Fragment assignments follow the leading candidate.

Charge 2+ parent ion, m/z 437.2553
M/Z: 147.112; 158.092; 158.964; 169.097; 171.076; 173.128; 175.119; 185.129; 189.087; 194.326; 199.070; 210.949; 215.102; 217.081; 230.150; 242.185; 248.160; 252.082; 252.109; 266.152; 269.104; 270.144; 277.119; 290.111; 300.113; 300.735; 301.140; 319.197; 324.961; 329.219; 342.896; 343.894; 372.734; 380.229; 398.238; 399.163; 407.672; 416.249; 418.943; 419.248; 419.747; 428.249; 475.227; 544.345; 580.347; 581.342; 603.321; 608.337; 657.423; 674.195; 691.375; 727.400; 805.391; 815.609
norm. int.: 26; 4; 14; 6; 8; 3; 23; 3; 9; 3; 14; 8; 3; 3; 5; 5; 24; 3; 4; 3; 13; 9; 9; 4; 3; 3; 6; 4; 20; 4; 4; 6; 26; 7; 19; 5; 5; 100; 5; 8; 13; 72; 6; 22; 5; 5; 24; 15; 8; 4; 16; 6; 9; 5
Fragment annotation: y1 +K (147.112); y2 +T (248.160); y3 +A (319.197); y4 +P (416.249); y5 +K (544.345); y6 +L (657.423); y6(2+) (329.219); y7(2+) +S (372.734); b2 +ES (217.081); b7 (727.400); y2-H2O (230.150); y4-H2O (398.238); b2-H2O (199.070); b6-H2O (608.337); a2 (189.087); p-H2O(2+) (428.249); internal PA (169.097); internal LK (242.185); internal PAT (270.144)
Proposed sequence: ESLKPATK
Estimated probability: 0.99
Alternatives: n/a
Calculated monoisotopic mass: 872.4967 Da; Error: -0.8 ppm; Share of listed intensity explained: 59%; Protein match: Microtubule-associated protein 1B (Map1b, P15205); Taxon: Rattus norvegicus

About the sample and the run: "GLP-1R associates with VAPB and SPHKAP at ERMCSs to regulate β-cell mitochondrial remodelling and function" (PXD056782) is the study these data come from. The analysed material came from Rattus norvegicus. Experimental condition: material: beta cell line (insulinoma cells); extract: anti-FLAG co-immunoprecipitate, on-bead tryptic digest. Digestion protease: trypsin. These are HCD spectra acquired on Q Exactive.